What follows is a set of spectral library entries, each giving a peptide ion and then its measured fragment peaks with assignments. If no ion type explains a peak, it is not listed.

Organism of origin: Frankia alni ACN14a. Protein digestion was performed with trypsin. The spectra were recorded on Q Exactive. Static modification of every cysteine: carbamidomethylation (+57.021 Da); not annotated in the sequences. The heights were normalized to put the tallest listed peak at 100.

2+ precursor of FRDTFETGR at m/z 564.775
112.087 22 R-NH3 immonium
120.081 98 F immonium
158.092 35 y1-NH3
175.119 100 y1
221.128 17 int(TF-CO)
249.124 19 int(TF)
287.151 38 b2-NH3
304.177 17 b2
333.188 46 y3
419.202 17 b3
482.730 18 y8-NH3^2+
555.771 18 parent-H2O^2+
556.263 29 parent-NH3^2+
609.296 14 y5
710.349 30 y6
768.370 17 a6
796.365 36 b6
825.373 58 y7
880.382 24 b7-NH3
Estimated confidence: confident

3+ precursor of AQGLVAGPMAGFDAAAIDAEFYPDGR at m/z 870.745
200.103 18 b2
232.141 92 y2
257.124 21 b3
342.215 14 a4
370.208 21 b4
444.221 78 y4
469.278 30 b5
540.316 24 b6
607.284 60 y5
754.353 70 y6
883.395 48 y7
896.466 18 b10
953.491 15 b11
954.433 62 y8
1069.459 100 y9
1182.545 38 y10
1215.595 21 b13
1253.585 29 y11
1428.694 15 b16
Estimated confidence: confident